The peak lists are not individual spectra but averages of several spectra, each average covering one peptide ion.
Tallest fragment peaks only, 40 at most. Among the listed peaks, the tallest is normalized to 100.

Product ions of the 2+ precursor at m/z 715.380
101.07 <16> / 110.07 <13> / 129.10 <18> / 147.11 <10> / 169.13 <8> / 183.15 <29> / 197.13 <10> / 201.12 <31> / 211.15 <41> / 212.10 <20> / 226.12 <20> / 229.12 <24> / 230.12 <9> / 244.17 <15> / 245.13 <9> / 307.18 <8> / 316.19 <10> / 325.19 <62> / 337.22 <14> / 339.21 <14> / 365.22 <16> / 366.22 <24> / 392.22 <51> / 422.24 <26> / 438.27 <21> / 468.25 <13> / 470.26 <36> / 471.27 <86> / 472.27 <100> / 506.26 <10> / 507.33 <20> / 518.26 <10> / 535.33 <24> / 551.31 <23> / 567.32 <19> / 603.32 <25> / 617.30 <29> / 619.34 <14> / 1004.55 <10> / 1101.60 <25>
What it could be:
#1 DLTPSETAQLNLK: tentative
Identified fragments:
  101.07 Q immonium
  129.10 y(1)-H2O+
  147.11 y(1)+
  201.12 a(2)+
  229.12 b(2)+
  230.12 b(2)+ 13C

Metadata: This sample is of Escherichia coli origin. Fragmented by HCD.